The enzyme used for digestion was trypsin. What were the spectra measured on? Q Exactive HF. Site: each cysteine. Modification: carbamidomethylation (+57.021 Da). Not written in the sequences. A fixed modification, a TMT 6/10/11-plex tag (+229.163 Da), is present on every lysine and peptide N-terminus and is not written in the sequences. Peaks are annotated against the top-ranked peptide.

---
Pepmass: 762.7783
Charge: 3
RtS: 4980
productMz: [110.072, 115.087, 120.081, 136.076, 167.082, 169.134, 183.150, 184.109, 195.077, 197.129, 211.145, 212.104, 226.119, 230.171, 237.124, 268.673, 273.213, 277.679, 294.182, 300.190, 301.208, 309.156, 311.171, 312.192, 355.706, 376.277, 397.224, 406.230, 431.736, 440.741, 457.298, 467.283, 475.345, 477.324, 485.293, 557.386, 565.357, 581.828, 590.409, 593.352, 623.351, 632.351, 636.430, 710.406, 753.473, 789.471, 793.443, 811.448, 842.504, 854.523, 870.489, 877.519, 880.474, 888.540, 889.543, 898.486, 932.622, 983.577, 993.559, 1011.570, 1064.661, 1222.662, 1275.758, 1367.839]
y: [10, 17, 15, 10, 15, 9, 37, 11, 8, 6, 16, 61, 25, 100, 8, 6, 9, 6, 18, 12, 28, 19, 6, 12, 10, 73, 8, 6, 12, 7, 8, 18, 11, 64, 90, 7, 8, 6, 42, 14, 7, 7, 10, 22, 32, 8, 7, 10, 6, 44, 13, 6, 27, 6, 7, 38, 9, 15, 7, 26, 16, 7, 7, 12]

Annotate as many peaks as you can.
376.277 is y1 +K, 477.324 is y2 +T, 590.409 is y3 +L, 753.473 is y4 +Y, 854.523 is y5 +T, 1064.661 is y7 +PI, 1275.758 is y9 +PN, 993.559 is y16++, 301.208 is b1 +A, 485.293 is b3 +PS, 710.406 is b5 +PQ, 811.448 is b6 +T, 898.486 is b7 +S, 1011.570 is b8 +L, 1222.662 is b10 +PN, 467.283 is b3-H2O, 793.443 is b6-H2O, 880.474 is b7-H2O, 273.213 is a1, 457.298 is a3, 870.489 is a7, 983.577 is a8, 183.150 is internal-LP-CO, 184.109 is internal-PN-CO, 211.145 is internal-LP, 212.104 is internal-PN, 226.119 is internal-PQ, 294.182 is internal-PIT-H2O, 309.156 is internal-PNP, 312.192 is internal-PIT, 136.076 is immonium Y, 230.171 is tag ion

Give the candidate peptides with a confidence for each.
APSPQTSLPNPITYLTK, probability 99%

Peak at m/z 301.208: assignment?
At m/z 301.208 the ion is b1, which denotes the first residue (A), charge 1+.

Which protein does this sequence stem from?
NADH dehydrogenase [ubiquinone] 1 beta subcomplex subunit 10 (Ndufb10, Q9DCS9), residues 19 to 35.

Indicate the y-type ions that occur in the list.
y1, y2, y3, y4, y5, y7, y9 and y16.